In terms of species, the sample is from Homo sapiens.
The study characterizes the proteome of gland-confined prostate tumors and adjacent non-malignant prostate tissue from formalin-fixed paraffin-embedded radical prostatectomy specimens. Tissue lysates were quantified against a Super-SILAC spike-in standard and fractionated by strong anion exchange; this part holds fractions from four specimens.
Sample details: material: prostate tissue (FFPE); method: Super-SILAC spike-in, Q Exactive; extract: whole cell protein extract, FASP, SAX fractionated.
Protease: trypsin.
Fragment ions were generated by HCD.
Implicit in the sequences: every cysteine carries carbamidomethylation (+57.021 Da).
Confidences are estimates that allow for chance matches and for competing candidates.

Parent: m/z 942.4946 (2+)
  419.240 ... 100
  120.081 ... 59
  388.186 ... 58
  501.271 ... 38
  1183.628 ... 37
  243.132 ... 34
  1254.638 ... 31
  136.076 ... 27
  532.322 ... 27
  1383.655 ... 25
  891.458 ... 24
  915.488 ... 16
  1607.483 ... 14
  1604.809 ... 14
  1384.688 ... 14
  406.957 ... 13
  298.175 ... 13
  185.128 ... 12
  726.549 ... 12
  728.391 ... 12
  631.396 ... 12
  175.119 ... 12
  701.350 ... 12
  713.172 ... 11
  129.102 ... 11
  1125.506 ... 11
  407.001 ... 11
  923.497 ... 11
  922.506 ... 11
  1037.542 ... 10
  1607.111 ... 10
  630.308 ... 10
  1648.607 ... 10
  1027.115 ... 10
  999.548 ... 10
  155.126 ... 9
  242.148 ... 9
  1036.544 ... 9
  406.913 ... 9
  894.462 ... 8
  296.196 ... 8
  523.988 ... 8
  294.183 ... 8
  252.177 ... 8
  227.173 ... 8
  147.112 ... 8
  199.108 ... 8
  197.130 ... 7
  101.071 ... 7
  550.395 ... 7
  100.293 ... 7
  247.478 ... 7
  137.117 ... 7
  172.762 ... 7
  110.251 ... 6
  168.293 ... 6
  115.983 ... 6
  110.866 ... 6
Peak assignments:
175.119 → y1 +R
419.240 → y3 +PF
532.322 → y4 +L
631.396 → y5 +V
922.506 → y7 +YQ
1036.544 → y8 +N
1183.628 → y9 +F
1254.638 → y10 +A
388.186 → b3 +(-17.03)-QYL
501.271 → b4 +L
630.308 → b5 +E
701.350 → b6 +A
1125.506 → b9 +FNY
227.173 → internal LL
243.132 → internal LE
101.071 → imm. Q
120.081 → imm. F
136.076 → imm. Y
1037.542 → y8 isotope
Peptide matches:
* (-17.03)-QYLLEAFNYQVLPFR, 99%
PTMs: cyclisation to pyroglutamate on the N-terminus | Mass error: +6.8 ppm | From protein: Kelch-like protein 26 (KLHL26, Q53HC5) | Protein's organism: Homo sapiens | Order not shown by the fragments: Q1-L3, P13-F14